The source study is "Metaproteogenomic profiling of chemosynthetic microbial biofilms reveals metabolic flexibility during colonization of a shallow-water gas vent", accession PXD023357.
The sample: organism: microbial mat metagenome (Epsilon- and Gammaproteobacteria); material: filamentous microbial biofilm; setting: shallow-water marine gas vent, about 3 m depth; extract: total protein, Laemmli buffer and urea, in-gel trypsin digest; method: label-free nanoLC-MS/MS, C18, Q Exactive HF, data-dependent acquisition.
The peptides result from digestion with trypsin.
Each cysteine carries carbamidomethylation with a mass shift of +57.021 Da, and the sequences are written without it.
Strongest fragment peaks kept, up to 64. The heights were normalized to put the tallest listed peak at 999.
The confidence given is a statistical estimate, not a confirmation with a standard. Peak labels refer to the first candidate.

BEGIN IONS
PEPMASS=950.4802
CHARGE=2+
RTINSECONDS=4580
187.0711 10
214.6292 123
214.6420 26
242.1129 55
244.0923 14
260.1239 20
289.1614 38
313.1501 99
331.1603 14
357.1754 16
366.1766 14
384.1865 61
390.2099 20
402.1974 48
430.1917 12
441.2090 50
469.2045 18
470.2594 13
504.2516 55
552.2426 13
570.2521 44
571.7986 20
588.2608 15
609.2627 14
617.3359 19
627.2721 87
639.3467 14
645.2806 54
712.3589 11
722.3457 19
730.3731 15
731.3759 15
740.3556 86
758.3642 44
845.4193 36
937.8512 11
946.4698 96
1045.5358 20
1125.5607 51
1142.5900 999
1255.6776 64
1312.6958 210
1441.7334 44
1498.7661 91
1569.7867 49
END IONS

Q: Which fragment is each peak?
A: {"289.1614": "y3", "390.2099": "y4", "504.2516": "y5", "617.3359": "y6", "731.3759": "y7", "845.4193": "y8", "946.4698": "y9", "1045.5358": "y10", "1142.5900": "y11", "571.7986": "y11++", "1255.6776": "y12", "1312.6958": "y13", "1441.7334": "y14", "1498.7661": "y15", "1569.7867": "y16", "260.1239": "b3", "331.1603": "b4", "402.1974": "b5", "588.2608": "b7", "645.2806": "b8", "758.3642": "b9", "1125.5607": "y11-NH3", "242.1129": "b3-H2O", "313.1501": "b4-H2O", "384.1865": "b5-H2O", "441.2090": "b6-H2O", "570.2521": "b7-H2O", "627.2721": "b8-H2O", "740.3556": "b9-H2O", "730.3731": "a9", "187.0711": "GE internal", "244.0923": "GEG internal", "357.1754": "GEGL internal", "639.3467": "PVTNNI internal"}

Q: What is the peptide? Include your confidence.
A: SATAAGEGLPVTNNINTGGR
Conf.: 0.99

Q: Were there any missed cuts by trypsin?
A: None present.

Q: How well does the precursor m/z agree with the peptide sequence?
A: The mass error is +0.6 ppm, as the calculated m/z is 950.4796.